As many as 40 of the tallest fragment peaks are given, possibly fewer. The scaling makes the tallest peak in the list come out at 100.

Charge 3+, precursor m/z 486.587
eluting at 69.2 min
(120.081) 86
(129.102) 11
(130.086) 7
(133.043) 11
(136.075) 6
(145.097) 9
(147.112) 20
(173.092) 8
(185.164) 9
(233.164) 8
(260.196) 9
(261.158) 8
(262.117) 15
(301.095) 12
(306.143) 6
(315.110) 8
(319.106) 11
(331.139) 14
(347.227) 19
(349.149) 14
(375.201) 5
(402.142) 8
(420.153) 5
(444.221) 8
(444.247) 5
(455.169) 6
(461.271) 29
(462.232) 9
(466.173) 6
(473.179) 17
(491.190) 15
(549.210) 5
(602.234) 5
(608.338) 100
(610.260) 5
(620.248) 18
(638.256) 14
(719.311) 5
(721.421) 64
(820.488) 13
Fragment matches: immonium F = 120.081 | y1-H2O = 129.102 | y1-NH3 = 130.086 | immonium C(cam) = 133.043 | a2 = 145.097 | y1 = 147.112 | b2 = 173.092 | internal-IF-CO = 233.164 | y2 = 260.196 | internal-IF = 261.158 | internal-FN = 262.117 | internal-C(cam)SA-H2O = 301.095 | internal-SAF = 306.143 | b3-H2O = 315.110 | internal-C(cam)SA = 319.106 | internal-FNS-H2O = 331.139 | y3 = 347.227 | internal-FNS = 349.149 | internal-IFN = 375.201 | b4-H2O = 402.142 | b4 = 420.153 | y4-NH3 = 444.247 | y4 = 461.271 | internal-IFNS = 462.232 | internal-C(cam)SAF = 466.173 | b5-H2O = 473.179 | b5 = 491.190 | y5 = 608.338 | a6 = 610.260 | b6-H2O = 620.248 | b6 = 638.256 | b7-H2O = 719.311 | y6 = 721.421 | y7 = 820.488
Rank 1: ATC(cam)SAFVIFNSLK
Assignment confidence: almost certain, 99%
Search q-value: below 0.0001
From protein: CSC1-like protein ERD4 (LOC116293718, A0A6P8HWT3)
Residues whose order the peaks leave open: A1-T2, C3-S4

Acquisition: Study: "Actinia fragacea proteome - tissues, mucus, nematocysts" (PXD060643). Species: Actinia fragacea. Digestion of the proteins employed trypsin. Instrument for these spectra: Q Exactive HF.